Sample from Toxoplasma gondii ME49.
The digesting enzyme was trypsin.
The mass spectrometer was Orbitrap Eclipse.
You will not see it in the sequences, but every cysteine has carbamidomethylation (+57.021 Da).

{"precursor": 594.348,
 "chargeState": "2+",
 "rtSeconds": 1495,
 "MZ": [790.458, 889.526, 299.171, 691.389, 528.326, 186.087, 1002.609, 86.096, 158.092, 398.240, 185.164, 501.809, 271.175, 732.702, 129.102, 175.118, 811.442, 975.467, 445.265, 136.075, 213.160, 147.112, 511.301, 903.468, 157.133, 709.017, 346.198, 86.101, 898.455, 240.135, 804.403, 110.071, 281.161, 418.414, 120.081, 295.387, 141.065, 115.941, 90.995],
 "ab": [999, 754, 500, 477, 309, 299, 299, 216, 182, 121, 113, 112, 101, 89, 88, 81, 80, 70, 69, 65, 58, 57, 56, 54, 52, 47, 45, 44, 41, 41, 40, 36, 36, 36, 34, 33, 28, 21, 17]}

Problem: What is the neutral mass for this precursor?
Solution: From (m/z − 1.00728) × 2 we get 1186.681 Da.

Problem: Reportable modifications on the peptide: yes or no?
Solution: No modifications to list.

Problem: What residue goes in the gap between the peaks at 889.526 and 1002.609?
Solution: The spacing comes out at 113.083. That corresponds to leucine or isoleucine (L/I), residue mass 113.084.

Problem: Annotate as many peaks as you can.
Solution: 86.096: imm. L/I, 136.075: imm. Y, 158.092: a2+, 175.118: y1+, 185.164: internal LV-CO, 186.087: b2+, 213.160: internal LV, 271.175: a3+, 281.161: b3-H2O+, 299.171: b3+, 346.198: y5++, 398.240: b4+, 445.265: y7++, 501.809: y8++, 511.301: y4-NH3+, 528.326: y4+, 691.389: y5+, 790.458: y6+, 889.526: y7+, 1002.609: y8+

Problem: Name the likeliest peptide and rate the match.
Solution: NALVVYPQKR
Match confidence: 0.99

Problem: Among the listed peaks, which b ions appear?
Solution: b2, b3 and b4.

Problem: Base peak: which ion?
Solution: m/z 790.458 represents y6+, namely the last 6 residues (VYPQKR), charge 1+.

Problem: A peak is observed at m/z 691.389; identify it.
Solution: The ion y5+ gives the peak at m/z 691.389; it corresponds to the last 5 residues (YPQKR), charge 1+.

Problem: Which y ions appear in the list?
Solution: y1, y4, y5, y6, y7 and y8.